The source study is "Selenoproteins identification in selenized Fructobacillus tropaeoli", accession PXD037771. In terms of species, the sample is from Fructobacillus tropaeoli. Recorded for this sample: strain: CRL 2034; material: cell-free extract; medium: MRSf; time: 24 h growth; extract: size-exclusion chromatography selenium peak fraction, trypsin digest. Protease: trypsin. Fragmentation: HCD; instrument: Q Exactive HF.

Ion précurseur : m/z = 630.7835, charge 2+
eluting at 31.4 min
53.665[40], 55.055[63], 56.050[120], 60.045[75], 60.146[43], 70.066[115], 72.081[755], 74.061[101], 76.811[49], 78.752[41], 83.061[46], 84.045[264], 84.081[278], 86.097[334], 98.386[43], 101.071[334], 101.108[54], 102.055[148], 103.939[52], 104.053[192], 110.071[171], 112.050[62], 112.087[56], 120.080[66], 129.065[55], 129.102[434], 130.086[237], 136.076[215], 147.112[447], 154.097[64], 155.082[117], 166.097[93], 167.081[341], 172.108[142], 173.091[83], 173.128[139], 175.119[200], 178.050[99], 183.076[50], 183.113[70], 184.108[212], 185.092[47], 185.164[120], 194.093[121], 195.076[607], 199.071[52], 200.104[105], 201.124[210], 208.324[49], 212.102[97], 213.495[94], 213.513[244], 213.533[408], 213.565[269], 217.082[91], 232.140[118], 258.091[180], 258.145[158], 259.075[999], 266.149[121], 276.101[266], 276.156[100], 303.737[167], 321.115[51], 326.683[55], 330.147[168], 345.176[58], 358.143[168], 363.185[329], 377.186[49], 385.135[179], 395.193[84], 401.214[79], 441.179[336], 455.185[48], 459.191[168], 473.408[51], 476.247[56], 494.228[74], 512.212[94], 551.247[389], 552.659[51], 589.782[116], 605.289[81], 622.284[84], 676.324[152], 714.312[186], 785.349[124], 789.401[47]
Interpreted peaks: imm. S at 60.045, imm. V at 72.081, imm. T at 74.061, imm. E-H2O at 84.045, imm. K-NH3 at 84.081, a1 at 101.071, imm. K at 101.108, imm. E at 102.055, imm. M at 104.053, y1-H2O at 129.102, y1-NH3 at 130.086, imm. Y at 136.076, y1 at 147.112, b2-CH4SO at 212.102, b2-H2O at 258.091, y2-H2O at 258.145, b2-NH3 at 259.075, b2 at 276.101, y2 at 276.156, y3-H2O at 345.176, b3-NH3 at 358.143, y3 at 363.185, b4-NH3 at 459.191, y4 at 494.228, y5 at 551.247, y6 at 714.312, y7 at 785.349
Top candidate: QM[Oxidation]VTAYGMSEK
Probability correct: 0.99
Alternative assignments: none
Modifications: oxidation on M2 | Chemical formula: C52H85N13O19S2 | Calculated monoisotopic mass: 1259.5526 Da | Backbone bonds with an ion: 8 of 10 | Protein: ATP-dependent zinc metalloprotease FtsH (ftsH, A0ABN9YVI6) | Residues: 537-547 | Species: Fructobacillus tropaeoli | Residues whose order the peaks leave open: Q1-M2, V3-T4